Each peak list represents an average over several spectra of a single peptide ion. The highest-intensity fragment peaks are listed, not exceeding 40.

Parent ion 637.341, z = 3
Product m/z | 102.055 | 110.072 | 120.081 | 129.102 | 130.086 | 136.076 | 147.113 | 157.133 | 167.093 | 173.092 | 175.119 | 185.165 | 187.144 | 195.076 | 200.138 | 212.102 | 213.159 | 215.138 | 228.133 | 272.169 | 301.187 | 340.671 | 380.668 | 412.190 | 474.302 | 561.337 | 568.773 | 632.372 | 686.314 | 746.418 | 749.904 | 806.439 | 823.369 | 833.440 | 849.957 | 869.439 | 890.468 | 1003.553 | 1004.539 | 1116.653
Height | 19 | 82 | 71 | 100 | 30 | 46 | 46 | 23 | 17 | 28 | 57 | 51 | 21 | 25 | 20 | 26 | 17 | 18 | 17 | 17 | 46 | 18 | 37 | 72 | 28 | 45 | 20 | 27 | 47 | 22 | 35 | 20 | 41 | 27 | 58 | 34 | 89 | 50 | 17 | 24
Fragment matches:
175.12,y1
474.30,y4
561.34,y5
632.37,y6
746.42,y7
833.44,y8
890.47,y9
1003.55,y10
1116.65,y11
749.90,y14²⁺
806.44,y15²⁺
849.96,y16²⁺
212.10,b2
272.17,y5-H2O²⁺
195.08,b2-NH3
185.17,internal VI-CO
213.16,internal VI
110.07,immonium H
1004.54,y10 13C
Assignment: NPSISTH[Carbamidomethyl]LLGSNASSVIR - 99%
Mods: carbamidomethylation on H7
Molecular formula: C80H136N26O28
Theoretical neutral mass: 1909.0017 Da
Explained intensity: 48%
Cleavages seen: 12 of 17
From protein: Universal stress protein UP12 (uspG, P39177)
Position in protein: 115-132
Order taken from the database: N1-P2, S5-H7, S15-I17

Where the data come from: This sample is of Escherichia coli origin. Spectra were acquired by HCD fragmentation.